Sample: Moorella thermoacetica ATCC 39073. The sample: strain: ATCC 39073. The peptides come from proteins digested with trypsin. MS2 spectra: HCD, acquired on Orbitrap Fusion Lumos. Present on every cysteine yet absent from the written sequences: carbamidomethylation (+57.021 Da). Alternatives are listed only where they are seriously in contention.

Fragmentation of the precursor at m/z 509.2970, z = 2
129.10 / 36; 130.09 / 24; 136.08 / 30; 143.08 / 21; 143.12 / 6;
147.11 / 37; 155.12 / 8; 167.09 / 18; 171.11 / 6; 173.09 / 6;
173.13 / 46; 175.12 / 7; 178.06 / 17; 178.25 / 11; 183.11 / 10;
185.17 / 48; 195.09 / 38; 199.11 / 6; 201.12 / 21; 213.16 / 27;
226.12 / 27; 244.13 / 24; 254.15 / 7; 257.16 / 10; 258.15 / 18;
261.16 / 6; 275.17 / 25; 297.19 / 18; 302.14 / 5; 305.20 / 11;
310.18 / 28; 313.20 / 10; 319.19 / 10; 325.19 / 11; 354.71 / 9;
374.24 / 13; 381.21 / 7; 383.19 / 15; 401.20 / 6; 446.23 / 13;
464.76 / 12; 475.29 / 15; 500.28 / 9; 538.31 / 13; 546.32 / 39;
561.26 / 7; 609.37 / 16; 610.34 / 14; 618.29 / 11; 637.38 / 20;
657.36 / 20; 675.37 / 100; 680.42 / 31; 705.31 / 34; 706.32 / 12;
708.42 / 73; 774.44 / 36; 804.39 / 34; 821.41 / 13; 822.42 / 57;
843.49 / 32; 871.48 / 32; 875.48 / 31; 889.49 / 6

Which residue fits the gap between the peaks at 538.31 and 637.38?
The two peaks differ by 99.07; this matches valine (V), residue mass 99.07.

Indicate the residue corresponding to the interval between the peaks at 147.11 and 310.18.
Spacing 163.07 -> tyrosine (Y), residue mass 163.06.

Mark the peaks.
147.11	y1
310.18	y2
381.21	y3
313.20	b3
538.31	b5
637.38	b6
319.19	b6(2+)
708.42	b7
354.71	b7(2+)
871.48	b8
130.09	y1-NH3
129.10	a2
680.42	a7
843.49	a8
325.19	internal PQV
136.08	Y immonium

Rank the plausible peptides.
VGRPQVAYK, almost certain
Likely also present: AATVEATVQK [z=2] - b2 143.08, b3 244.13, y2 275.17, y3 374.24, y4 475.29, y5 546.32, y6 675.37, y7 774.44, y8 875.48